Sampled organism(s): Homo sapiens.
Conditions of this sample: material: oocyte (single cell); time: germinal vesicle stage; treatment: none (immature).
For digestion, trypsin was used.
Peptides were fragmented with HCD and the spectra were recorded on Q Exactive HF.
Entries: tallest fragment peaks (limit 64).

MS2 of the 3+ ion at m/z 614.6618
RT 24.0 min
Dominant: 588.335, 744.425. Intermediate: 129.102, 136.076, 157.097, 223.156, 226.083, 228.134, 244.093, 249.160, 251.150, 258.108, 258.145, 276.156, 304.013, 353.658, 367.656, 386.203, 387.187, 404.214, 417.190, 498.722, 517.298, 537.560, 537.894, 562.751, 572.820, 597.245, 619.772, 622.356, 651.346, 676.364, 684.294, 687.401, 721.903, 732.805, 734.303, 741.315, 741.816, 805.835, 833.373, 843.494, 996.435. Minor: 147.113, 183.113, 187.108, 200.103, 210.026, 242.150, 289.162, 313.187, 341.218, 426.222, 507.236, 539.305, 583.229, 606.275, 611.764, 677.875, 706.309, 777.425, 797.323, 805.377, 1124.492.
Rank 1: GDVQAQVGLGQLHLHGGR (confidence 90%)
Error: -1.1 ppm
Explained intensity: 7%
Bond coverage: 7 of 17
Protein match: Protein sel-1 homolog 1 (SEL1L, Q9UBV2)
Protein positions: 371-388
Protein's organism: Homo sapiens
Labelled peaks:
y3: 289.16
y4: 426.22
y5: 539.31
y11²⁺: 572.82
y12²⁺: 622.36
y6: 676.36
y13-NH3²⁺: 677.88
y14²⁺: 721.90
Probable second peptide in the scan: HIDC[Carbamidomethyl]AHVYQNENEVGVAIQEK, 4+, precursor 614.04. Ions: y1 147.11, b2 251.15, y2 276.16, y3 404.21, y4 517.30, y5 588.34, b5 597.25, y6 687.40, b6 734.30, y7 744.43, b7 833.37, y8 843.49, b8 996.44, b9 1124.49